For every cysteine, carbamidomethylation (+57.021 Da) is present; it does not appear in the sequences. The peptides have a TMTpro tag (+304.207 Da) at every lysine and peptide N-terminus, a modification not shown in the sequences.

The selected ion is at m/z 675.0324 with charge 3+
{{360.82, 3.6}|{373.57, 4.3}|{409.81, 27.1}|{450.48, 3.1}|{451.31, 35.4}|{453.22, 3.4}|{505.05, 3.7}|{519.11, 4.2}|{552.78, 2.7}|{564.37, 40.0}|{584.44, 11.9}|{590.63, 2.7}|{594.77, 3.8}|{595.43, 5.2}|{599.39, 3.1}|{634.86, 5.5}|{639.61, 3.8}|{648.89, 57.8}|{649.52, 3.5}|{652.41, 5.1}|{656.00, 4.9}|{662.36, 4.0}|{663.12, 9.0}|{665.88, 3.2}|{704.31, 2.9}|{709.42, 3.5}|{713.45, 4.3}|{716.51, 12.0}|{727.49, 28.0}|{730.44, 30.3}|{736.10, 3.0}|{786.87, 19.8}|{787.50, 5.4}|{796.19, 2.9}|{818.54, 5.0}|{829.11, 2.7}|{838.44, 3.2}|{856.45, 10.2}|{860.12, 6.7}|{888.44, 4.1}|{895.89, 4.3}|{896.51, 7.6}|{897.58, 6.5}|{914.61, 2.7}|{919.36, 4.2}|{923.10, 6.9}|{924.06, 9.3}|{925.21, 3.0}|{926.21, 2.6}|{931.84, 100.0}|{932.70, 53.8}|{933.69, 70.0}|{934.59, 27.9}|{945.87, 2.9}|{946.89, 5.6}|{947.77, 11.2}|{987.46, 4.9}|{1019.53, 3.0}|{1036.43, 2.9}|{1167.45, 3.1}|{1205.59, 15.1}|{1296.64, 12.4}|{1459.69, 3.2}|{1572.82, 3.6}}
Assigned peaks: {"451.31": "y1", "564.37": "y2", "727.49": "y3", "856.45": "y4", "987.46": "y5", "1205.59": "y7", "818.54": "b4", "409.81": "b4++", "453.22": "b5++", "1036.43": "b6", "1167.45": "b7", "584.44": "b7++", "1296.64": "b8", "648.89": "b8++", "1459.69": "b9", "730.44": "b9++", "1572.82": "b10", "786.87": "b10++", "709.42": "y3-H2O", "838.44": "y4-H2O", "716.51": "y9-H2O++", "888.44": "b5-NH3", "1019.53": "b6-NH3"}
Call: LREDSMMEYLK (0.99)
Error: -1.1 ppm | Intensity explained: 45% | Backbone bonds with an ion: 7 of 10 | Species: Homo sapiens | Observed mass: 2022.075 Da | Cleavage: one end was not made by the enzyme | Residues the ladder does not order: L1-D4

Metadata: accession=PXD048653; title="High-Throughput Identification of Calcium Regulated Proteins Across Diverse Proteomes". Species sampled: Homo sapiens. Sample conditions: strain: HEK293T; material: cell lysate, soluble fraction after heating; treatment: thermal gradient 42-62 °C (PISA); fraction: 3. The proteins underwent trypsin digestion. MS instrument: Orbitrap Eclipse | fragmentation: CID. Expect fragment mass errors of up to 0.5 m/z.